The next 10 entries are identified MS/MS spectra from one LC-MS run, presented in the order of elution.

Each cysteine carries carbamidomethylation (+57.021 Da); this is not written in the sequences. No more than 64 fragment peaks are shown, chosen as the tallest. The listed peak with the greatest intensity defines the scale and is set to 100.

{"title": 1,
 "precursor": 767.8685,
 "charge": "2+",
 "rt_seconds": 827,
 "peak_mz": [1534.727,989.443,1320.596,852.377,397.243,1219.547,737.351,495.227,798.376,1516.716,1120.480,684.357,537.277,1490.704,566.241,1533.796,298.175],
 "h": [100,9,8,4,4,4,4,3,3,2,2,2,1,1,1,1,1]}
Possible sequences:
- TLTVMHDAEQYAR [99%]
Peak identities: 298.175 b3-H2O, 397.243 b4-H2O, 495.227 y8++, 537.277 y4, 737.351 y6, 798.376 b7, 852.377 y7, 989.443 y8, 1120.480 y9, 1219.547 y10, 1320.596 y11, 1534.727 p

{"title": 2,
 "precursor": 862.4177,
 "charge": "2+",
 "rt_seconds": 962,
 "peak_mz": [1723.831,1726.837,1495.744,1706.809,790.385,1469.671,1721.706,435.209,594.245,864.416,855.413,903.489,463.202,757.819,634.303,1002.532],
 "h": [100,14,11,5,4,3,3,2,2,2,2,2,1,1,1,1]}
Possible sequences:
- NNPHMQVIGVNVMDR [90%]
Peak identities: 435.209 a4, 463.202 b4, 594.245 b5, 634.303 y5, 790.385 y7, 1002.532 y9, 1495.744 y13, 1723.831 p

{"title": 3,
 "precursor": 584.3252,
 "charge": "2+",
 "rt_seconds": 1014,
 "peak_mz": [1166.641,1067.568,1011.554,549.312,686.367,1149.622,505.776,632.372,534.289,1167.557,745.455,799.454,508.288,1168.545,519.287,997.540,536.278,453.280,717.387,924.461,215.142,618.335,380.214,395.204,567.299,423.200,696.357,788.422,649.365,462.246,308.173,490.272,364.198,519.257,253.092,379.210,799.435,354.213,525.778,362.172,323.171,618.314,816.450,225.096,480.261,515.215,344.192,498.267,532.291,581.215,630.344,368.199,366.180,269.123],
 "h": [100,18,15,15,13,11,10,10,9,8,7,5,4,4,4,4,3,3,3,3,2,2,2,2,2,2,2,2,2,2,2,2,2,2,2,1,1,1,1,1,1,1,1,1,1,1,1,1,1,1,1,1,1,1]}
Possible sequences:
- GLDHLLSAVSR [90%]
Peak identities: 308.173 y6-NH3++, 344.192 y3-NH3, 395.204 a4, 423.200 b4, 490.272 y9-H2O++, 508.288 a5, 519.287 y5, 536.278 b5, 632.372 y6, 649.365 b6, 745.455 y7, 997.540 y9

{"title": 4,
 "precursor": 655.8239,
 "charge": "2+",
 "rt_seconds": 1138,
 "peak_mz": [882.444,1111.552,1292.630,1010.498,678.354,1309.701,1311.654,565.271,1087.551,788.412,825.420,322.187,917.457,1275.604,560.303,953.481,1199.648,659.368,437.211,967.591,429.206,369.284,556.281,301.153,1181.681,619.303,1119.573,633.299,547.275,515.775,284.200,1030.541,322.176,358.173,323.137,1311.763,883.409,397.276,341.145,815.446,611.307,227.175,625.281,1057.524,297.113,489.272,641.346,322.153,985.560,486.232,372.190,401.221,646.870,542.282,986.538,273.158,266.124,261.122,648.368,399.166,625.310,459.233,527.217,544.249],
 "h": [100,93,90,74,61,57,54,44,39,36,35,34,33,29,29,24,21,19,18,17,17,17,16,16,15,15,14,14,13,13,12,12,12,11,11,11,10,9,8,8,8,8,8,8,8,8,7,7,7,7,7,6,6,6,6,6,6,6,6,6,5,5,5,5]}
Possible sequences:
- AQTGAGFLQDFR [99%]
Peak identities: 273.158 a3, 301.153 b3, 322.187 y2, 341.145 b4-NH3, 358.173 b4, 429.206 b5, 437.211 y3, 486.232 b6, 547.275 y10-H2O++, 556.281 y10++, 565.271 y4, 611.307 y11-H2O++, 633.299 b7, 678.354 y5, 825.420 y6, 882.444 y7, 953.481 y8, 1010.498 y9, 1111.552 y10

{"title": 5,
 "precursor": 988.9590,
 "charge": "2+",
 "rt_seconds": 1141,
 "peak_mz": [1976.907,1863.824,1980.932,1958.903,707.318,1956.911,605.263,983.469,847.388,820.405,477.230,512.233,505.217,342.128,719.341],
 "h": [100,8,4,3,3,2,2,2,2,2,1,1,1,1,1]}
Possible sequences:
- IPEDGAYTFYLTTDENK [90%]
Peak identities: 505.217 y4, 512.233 b5, 707.318 y6, 820.405 y7, 847.388 b8, 983.469 y8, 1863.824 y16, 1976.907 p

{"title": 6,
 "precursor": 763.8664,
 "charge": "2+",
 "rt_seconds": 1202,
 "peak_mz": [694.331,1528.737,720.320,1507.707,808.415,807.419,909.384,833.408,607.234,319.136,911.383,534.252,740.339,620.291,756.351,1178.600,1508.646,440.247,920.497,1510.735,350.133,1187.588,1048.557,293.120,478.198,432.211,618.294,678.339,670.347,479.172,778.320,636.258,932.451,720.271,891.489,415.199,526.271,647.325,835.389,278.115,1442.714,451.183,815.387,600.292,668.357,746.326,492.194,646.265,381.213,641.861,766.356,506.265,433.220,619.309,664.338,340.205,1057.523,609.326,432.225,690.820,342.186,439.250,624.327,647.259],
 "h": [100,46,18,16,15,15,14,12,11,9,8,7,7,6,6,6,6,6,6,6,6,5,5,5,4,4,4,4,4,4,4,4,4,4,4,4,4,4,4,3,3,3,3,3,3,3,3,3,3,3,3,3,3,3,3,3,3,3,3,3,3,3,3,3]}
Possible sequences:
- DAYEQLLPYMQR [90%]
Peak identities: 350.133 b3, 451.183 a4, 479.172 b4, 534.252 internal YEQL, 607.234 b5, 694.331 y5, 720.320 b6, 807.419 y6, 808.415 y6 iso1, 815.387 b7-H2O, 833.408 b7, 920.497 y7, 1048.557 y8

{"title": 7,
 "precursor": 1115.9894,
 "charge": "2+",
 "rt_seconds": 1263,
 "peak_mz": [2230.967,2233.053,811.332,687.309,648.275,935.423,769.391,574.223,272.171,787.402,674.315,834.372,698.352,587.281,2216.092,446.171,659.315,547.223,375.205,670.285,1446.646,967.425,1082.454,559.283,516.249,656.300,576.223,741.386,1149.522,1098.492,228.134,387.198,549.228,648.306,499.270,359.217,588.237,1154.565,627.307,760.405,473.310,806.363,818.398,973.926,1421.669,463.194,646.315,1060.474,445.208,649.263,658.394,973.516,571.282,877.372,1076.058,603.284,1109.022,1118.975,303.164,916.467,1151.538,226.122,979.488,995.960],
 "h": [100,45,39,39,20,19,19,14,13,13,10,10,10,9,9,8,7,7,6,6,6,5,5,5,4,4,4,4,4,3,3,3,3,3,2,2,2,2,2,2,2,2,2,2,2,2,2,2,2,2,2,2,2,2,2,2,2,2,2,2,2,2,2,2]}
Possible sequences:
- ADVCQIFTDVDGVYTCDPR [99%]
Peak identities: 272.171 y2, 387.198 y3, 446.171 b4, 547.223 y4, 574.223 b5, 648.275 y5, 659.315 a6, 670.285 b6-NH3, 687.309 b6, 811.332 y6, 834.372 b7, 935.423 b8, 967.425 y8, 1082.454 y9, 1149.522 b10, 2230.967 p

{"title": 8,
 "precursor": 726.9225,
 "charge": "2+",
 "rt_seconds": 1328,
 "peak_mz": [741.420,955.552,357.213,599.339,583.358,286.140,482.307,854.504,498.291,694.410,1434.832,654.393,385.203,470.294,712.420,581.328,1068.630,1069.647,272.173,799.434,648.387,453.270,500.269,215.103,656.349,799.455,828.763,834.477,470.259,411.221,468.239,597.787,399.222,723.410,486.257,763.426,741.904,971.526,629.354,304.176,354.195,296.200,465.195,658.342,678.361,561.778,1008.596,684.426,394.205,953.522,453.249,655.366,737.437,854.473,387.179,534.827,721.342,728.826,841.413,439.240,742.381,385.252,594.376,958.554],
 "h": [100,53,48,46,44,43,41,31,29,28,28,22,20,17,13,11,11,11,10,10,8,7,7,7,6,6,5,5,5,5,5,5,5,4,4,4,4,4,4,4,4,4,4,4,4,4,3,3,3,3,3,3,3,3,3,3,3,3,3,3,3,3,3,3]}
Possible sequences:
- GIDVLTLSATPIPR [99%]
Peak identities: 215.103 internal DV, 272.173 y2, 286.140 b3, 357.213 a4, 385.203 b4, 385.252 y3, 470.294 a5, 482.307 y4, 498.291 b5, 534.827 y10++, 581.328 b6-H2O, 583.358 y5, 599.339 b6, 654.393 y6, 684.426 a7, 694.410 b7-H2O, 712.420 b7, 723.410 y7-H2O, 741.420 y7, 799.455 b8, 854.504 y8, 953.522 b10-H2O, 955.552 y9, 971.526 b10, 1068.630 y10

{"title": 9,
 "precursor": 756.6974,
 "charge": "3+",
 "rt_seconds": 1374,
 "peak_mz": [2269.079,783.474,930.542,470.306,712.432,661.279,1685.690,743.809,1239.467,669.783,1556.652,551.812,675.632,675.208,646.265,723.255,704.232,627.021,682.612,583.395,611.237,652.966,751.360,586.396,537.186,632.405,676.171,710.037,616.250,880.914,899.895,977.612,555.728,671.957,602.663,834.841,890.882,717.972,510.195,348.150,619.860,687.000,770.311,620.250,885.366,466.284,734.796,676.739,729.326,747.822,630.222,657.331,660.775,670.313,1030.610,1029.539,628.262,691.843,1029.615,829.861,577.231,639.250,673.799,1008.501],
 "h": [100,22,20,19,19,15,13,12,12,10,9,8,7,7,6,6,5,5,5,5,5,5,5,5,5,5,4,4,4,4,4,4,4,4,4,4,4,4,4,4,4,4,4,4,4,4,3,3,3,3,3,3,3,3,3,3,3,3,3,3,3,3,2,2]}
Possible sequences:
- EQGM(ox)EDKFEEVFAEIPVVR [90%]
Peak identities: 470.306 y4, 555.728 b9++, 583.395 y5, 611.237 b10-H2O++, 620.250 b10++, 660.775 b11-H2O++, 661.279 b11-NH3++, 669.783 b11++, 712.432 y6, 734.796 b12-NH3++, 770.311 b13-NH3++, 783.474 y7, 834.841 b14-NH3++, 890.882 b15-H2O++, 899.895 b15++, 930.542 y8, 1029.615 y9, 1030.610 y9 iso1, 1239.467 b10, 1556.652 b13, 1685.690 b14

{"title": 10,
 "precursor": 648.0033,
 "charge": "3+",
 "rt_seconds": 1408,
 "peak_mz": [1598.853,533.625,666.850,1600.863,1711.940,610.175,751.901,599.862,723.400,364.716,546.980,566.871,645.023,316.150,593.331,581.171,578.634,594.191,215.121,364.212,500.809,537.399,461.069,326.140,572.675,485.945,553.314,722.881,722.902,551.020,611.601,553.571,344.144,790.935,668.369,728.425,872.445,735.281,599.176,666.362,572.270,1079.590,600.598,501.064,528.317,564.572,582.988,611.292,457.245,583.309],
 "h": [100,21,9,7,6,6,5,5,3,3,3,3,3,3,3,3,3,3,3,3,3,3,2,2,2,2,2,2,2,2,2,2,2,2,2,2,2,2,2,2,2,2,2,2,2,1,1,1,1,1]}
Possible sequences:
- DDIPGLFSALADRPLADR [90%]
Peak identities: 316.150 a3, 344.144 b3, 364.212 y6++, 457.245 y8++, 533.625 y15+++, 553.314 y5-H2O, 583.309 a6, 611.292 b6, 666.362 y12++, 722.902 y13++, 723.400 y13++ iso1, 790.935 y15-H2O++, 1079.590 y10-H2O, 1598.853 y15, 1711.940 y16

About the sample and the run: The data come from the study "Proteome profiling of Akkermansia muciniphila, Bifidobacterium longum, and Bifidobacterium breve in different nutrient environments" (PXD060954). Sample from Akkermansia muciniphila ATCC BAA-835. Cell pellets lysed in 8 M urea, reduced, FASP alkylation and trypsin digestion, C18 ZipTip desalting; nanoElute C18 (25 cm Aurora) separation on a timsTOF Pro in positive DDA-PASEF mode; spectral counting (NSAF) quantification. Experimental condition: strain: ATCC BAA-835; treatment: monoculture; medium: BHI base medium; material: cell pellet; time: 24 h. Peptides were produced with trypsin as the protease. Instrument = timsTOF Pro.